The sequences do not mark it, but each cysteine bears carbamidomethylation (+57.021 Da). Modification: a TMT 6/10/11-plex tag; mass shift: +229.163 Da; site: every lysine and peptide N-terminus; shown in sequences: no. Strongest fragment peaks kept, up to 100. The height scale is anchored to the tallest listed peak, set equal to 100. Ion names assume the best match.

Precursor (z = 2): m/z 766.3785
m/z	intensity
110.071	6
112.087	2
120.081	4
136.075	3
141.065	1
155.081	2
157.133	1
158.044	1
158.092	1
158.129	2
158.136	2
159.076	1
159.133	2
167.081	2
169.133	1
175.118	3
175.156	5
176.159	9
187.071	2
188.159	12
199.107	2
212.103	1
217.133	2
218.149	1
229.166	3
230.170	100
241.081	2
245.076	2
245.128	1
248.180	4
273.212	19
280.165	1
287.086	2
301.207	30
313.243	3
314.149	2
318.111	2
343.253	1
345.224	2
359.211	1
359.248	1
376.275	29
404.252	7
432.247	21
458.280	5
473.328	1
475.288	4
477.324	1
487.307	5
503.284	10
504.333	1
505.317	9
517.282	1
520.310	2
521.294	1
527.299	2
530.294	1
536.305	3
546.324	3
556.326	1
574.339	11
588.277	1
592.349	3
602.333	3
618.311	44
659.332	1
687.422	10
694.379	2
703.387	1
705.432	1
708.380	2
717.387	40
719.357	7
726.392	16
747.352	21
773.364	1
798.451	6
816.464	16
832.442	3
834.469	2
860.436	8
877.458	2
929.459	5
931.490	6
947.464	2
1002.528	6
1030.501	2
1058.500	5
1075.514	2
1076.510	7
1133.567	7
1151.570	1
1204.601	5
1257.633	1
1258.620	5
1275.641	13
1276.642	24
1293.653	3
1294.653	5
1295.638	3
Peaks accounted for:
376.275  y1
505.317  y2
301.207  b1
432.247  b2
503.284  b3
618.311  b4
747.352  b5
860.436  b6
359.248  y1-NH3
487.307  y2-H2O
574.339  y3-H3PO4
687.422  y4-H3PO4
816.464  y5-H3PO4
931.490  y6-H3PO4
1002.528  y7-H3PO4
1133.567  y8-H3PO4
929.459  b7-H3PO4
1058.500  b8-H3PO4
273.212  a1
404.252  a2
475.288  a3
719.357  a5
832.442  a6
717.387  p-H3PO4(2+)
159.076  int. AD-CO
187.071  int. AD
245.076  int. DE
318.111  int. MAD
230.170  whole tag
Proposed peptide: AMADELS[Phospho]EK
Chance of being right: 0.99
Molecular formula: C56[13C]8H109N12[15N]2O24PS | Intensity explained: 66% | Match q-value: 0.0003 | Protein: Caveolin-1 (CAV1, Q03135) | Position in protein: 31-39 | Taxon: Homo sapiens | Observed mass: 1530.742 Da | Order not shown by the fragments: none

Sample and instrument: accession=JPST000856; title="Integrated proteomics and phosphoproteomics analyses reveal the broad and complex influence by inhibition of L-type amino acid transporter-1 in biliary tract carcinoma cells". The analysed material came from Homo sapiens. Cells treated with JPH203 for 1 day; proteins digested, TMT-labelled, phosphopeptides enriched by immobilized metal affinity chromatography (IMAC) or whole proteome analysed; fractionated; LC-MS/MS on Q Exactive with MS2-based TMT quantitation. Experimental condition: strain: KKU-213; material: biliary tract cancer cells; extract: IMAC phosphopeptide enrichment. Proteins were subjected to digestion with trypsin. MS used: Q Exactive.